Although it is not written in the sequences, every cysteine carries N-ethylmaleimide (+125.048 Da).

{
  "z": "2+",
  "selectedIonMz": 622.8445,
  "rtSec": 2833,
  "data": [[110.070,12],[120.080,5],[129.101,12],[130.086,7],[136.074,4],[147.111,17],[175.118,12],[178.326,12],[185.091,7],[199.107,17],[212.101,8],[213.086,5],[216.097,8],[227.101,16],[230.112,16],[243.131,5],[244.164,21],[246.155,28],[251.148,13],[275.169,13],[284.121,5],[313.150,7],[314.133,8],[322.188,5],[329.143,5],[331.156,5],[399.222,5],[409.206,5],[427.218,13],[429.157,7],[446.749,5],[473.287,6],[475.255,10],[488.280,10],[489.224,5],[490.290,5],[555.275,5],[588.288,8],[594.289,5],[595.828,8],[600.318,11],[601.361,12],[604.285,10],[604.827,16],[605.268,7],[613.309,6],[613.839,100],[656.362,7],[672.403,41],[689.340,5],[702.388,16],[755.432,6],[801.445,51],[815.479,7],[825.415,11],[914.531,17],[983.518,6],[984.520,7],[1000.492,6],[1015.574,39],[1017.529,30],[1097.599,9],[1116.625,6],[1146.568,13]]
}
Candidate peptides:
1. QTTLEAINVGAK (99%)
PTMs: none; Formula: C53H93N15O19; Intensity explained: 49%; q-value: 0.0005; Measured neutral mass: 1243.674 Da; Residues whose order the peaks leave open: N8-V9, G10-A11
Matched peaks:
- y1 +K, 147.111
- y3 +GA, 275.169
- y5 +NV, 488.280
- y6 +I, 601.361
- y7 +A, 672.403
- y8 +E, 801.445
- y9 +L, 914.531
- y10 +T, 1015.574
- y11 +T, 1116.625
- b2 +QT, 230.112
- b3 +T, 331.156
- y1-H2O, 129.101
- y1-NH3, 130.086
- b2-H2O, 212.101
- b2-NH3, 213.086
- b3-H2O, 313.150
- b3-NH3, 314.133
- b4-NH3, 427.218
- b5-H2O, 555.275
- prec-H2O²⁺, 613.839
- internal-LE, 243.131

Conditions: Species listed for the study: Yarrowia lipolytica and Rhodotorula toruloides. Sample details: strain: IFO0880; material: cells; method: label-free data-dependent acquisition, Orbitrap Fusion Lumos. Proteolysis was carried out with trypsin. Tandem mass spectra were obtained by HCD.